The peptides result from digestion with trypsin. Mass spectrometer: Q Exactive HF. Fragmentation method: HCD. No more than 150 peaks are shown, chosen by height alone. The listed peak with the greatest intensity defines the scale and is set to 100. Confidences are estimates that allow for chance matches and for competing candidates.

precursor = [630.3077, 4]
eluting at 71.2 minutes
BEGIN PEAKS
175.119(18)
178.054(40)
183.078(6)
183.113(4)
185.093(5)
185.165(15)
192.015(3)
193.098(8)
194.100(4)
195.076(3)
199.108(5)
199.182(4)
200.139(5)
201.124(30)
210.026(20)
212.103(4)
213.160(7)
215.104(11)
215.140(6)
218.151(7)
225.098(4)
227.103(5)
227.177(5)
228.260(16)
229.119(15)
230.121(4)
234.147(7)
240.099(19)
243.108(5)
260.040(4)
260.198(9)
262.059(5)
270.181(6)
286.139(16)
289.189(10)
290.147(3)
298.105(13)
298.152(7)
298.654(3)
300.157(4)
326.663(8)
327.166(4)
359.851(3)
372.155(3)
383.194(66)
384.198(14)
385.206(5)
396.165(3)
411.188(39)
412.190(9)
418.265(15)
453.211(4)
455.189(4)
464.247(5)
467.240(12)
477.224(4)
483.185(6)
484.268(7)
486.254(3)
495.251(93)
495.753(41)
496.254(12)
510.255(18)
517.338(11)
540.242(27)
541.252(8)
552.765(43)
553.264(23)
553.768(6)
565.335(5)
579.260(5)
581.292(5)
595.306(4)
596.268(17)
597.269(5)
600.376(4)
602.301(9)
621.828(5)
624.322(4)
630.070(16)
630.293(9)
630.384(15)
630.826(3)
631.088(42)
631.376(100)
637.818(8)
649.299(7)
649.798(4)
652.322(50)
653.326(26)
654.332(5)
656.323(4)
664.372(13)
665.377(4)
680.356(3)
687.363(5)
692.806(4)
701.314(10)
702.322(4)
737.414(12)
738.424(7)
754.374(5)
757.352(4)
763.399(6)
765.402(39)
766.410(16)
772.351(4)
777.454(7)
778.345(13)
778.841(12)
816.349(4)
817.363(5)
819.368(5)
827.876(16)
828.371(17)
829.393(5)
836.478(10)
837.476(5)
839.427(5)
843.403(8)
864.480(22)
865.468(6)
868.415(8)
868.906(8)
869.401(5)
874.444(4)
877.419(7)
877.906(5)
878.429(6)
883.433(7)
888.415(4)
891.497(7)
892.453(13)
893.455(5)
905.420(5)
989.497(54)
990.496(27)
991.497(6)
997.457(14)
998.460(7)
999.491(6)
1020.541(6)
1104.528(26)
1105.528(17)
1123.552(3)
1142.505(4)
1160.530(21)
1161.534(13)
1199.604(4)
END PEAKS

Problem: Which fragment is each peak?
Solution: y1 (175.119), internal-GLV (270.181), y2 (290.147), b4^2 (298.152), b4^2 13C (298.654), b5^2 (326.663), b5^2 13C (327.166), internal-GNSH (396.165), y3 (453.211), b3 (467.240), y4 (540.242), b4 (595.306), a5 (624.322), y10^2 (649.299), y10^2 13C (649.798), b5 (652.322), b5 13C (653.326), b5 13C2 (654.332), y11^2 (692.806), a6 (737.414), a6 13C (738.424), y6 (754.374), b6 (765.402), b6 13C (766.410), y13^2 (778.345), y13^2 13C (778.841), y14-NH3^2 (819.368), y14^2 (827.876), y14^2 13C (828.371), a7 (836.478), a7 13C (837.476), b7 (864.480), y7 (868.415), y15^2 (877.419), y8 (997.457), y8 13C (998.460), y9-H2O (1142.505), y9 (1160.530), y9 13C (1161.534)

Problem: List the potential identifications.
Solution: RYFQGLVVGNSHYENTLSYDR (99%)

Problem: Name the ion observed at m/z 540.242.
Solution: For m/z 540.242, the assignment is y4: the last 4 residues (SYDR), charge 1+.

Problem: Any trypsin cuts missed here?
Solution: 1, namely after R1.

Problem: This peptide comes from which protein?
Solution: Neprilysin-like (LOC112455525, A0A6J1PVN0, Temnothorax curvispinosus), residues 708 to 728; it is shared, with other genes numbering 1.

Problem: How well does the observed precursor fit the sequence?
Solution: Compared with the calculated m/z (630.3082), the error amounts to -0.8 ppm.